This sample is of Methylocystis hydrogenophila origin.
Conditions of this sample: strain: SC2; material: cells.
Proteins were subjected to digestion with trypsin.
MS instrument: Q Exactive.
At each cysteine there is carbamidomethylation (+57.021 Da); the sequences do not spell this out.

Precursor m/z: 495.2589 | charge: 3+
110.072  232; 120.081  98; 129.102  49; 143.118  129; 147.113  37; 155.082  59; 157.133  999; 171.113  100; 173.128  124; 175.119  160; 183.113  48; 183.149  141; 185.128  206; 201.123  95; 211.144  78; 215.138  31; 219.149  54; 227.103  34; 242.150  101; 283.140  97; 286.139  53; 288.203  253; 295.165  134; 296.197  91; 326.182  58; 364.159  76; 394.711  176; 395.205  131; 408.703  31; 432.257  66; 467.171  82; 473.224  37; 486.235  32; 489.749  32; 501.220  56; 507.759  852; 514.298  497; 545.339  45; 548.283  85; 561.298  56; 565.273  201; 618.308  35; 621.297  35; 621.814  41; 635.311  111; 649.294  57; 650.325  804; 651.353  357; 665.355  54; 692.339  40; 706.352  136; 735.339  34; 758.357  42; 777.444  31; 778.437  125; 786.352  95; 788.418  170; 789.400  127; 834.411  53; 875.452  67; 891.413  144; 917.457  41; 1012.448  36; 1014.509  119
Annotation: 157.13 = a2, 507.76 = y8^2, 650.33 = y11^2, 514.30 = y4, 651.35 = y5, 288.20 = y2, 110.07 = H immonium, 185.13 = b2, 565.27 = y9^2, 394.71 = y6^2, 788.42 = y6, 175.12 = y1, 143.12 = int(IG-CO), 1014.51 = y8, 242.15 = b3, 171.11 = int(IG), 364.16 = int(PEH), 326.18 = y5^2, 501.22 = int(PEHH), 286.14 = int(GLD), 917.46 = y7, 621.81 = y10^2, 227.10 = int(PE)
Best candidate: AIGLDPEHHPELR (prob. 99%)
Calculated mass: 1482.7579 Da | Precursor error: -2.1 ppm | Matched intensity: 66% | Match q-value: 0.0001 | Measured neutral mass: 1482.755 Da | Order not shown by the fragments: A1-I2, P10-E11